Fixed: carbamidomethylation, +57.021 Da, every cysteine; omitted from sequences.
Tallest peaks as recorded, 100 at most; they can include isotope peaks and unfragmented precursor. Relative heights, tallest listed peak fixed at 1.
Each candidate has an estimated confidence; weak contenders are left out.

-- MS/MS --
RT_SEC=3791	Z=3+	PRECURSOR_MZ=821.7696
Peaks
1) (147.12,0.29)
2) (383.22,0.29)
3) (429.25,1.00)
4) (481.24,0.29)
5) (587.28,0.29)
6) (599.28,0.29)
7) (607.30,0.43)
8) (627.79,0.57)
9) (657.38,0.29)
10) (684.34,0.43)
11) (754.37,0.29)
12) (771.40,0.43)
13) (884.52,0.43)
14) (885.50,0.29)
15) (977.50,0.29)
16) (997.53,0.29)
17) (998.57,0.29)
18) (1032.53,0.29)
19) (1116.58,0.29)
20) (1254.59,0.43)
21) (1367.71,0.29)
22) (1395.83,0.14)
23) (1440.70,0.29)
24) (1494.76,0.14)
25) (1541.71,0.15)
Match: GITKKPQAPSNSASSSHASLNPVGK
Probability: 0.60
Close rivals: another sequence or form (confidence 0.40)
Explained peaks: [(147.12, "y1"), (383.22, "b4-NH3"), (684.34, "b14++"), (771.40, "b16++"), (1032.53, "b21++"), (1254.59, "y13"), (1367.71, "b14")]

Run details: Cleavage enzyme: trypsin.